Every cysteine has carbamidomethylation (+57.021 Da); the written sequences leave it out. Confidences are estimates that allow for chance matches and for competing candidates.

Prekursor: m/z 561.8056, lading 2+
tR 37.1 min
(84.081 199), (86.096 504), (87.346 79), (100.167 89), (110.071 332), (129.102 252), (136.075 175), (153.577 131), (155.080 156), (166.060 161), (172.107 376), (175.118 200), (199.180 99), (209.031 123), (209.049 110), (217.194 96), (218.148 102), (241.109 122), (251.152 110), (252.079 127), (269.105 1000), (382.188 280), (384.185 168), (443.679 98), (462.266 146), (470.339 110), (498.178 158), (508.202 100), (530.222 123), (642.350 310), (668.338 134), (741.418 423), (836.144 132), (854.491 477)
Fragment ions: 175.118 [y1 +R] | 642.350 [y6] | 741.418 [y7 +V] | 854.491 [y8 +I] | 269.105 [b2 +MH] | 382.188 [b3 +I] | 384.185 [y3-NH3] | 241.109 [a2] | 86.096 [Imm-L/I] | 110.071 [Imm-H]
Proposed peptide: MHIVAGLPER
Estimated confidence: probable, 90%
Mods: none | Theoretical neutral mass: 1121.6015 Da | Explained intensity: 53% | Bonds covered: 4 of 9 | Source protein: Putative N-carbamoyl-D-amino acid hydrolase (NITMOv2_3595, A0A0K2GHA1) | Taxon: Nitrospira moscoviensis | Neutral mass: 1121.597 Da

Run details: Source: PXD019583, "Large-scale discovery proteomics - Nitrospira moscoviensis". Species of origin: Nitrospira moscoviensis. The peptides come from proteins digested with trypsin. Measured on Q Exactive.